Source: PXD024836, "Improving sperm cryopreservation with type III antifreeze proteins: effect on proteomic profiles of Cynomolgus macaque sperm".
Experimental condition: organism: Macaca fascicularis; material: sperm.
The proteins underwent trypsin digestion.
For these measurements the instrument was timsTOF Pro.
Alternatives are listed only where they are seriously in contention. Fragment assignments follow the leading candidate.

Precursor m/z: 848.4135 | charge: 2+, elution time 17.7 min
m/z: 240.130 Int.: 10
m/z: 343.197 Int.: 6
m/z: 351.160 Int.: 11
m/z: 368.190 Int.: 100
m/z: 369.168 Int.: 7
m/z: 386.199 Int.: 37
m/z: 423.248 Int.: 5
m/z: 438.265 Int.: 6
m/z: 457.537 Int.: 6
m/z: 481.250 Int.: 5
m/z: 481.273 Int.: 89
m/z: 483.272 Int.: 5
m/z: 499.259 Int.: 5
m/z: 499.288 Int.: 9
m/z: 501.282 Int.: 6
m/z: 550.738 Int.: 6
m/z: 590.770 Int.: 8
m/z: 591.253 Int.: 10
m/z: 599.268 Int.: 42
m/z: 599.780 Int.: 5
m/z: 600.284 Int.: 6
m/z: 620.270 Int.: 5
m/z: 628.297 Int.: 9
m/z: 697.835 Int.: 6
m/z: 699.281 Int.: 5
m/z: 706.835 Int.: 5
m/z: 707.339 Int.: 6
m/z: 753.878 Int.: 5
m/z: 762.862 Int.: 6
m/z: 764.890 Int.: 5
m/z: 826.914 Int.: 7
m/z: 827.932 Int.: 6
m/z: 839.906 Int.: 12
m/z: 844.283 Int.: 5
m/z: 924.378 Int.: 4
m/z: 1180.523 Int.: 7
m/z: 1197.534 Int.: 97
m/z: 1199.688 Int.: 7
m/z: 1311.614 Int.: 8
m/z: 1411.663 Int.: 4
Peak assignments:
b3-18 368.19
y10 1197.53
b4-18 481.27
y10^2 599.27
b3 386.20
y5 628.30
b3-17 369.17
b10-17 1180.52
y4-18 481.25
y13-18^2 753.88
y4 499.26
y12 1411.66
Best candidate: (+43.01)-QITIPSQEQEHSQK
Confidence: 40%
Could also be: another sequence or form [60%]
Neutral mass: 1694.812 Da